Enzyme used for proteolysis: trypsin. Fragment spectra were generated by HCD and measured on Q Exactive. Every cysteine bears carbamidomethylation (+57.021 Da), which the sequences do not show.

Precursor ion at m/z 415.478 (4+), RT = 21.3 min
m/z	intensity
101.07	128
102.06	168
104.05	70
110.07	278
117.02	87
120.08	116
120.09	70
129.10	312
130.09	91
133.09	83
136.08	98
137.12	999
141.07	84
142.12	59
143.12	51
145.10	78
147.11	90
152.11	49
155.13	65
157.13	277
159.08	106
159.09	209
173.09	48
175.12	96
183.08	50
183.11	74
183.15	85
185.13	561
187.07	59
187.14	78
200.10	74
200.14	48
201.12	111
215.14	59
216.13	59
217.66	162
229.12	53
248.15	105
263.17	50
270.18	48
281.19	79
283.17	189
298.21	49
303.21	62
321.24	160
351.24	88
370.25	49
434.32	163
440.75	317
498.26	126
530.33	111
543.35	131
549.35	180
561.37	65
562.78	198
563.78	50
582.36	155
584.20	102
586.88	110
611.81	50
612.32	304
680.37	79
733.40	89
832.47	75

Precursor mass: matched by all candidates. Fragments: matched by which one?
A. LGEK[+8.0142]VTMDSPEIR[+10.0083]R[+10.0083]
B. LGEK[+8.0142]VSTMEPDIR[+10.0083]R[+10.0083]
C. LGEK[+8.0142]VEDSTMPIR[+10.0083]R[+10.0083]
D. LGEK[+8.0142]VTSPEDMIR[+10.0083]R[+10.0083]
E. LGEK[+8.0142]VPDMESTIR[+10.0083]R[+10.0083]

Candidate C: LGEK[+8.0142]VEDSTMPIR[+10.0083]R[+10.0083].

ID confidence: very high
Assigned peaks: 185.13 is y1, 351.24 is y2, 561.37 is y4, 281.19 is y4++, 440.75 is y7++, 498.26 is y8++, 562.78 is y9++, 612.32 is y10++, 680.37 is y11++, 143.12 is a2, 102.06 is imm. E, 104.05 is imm. M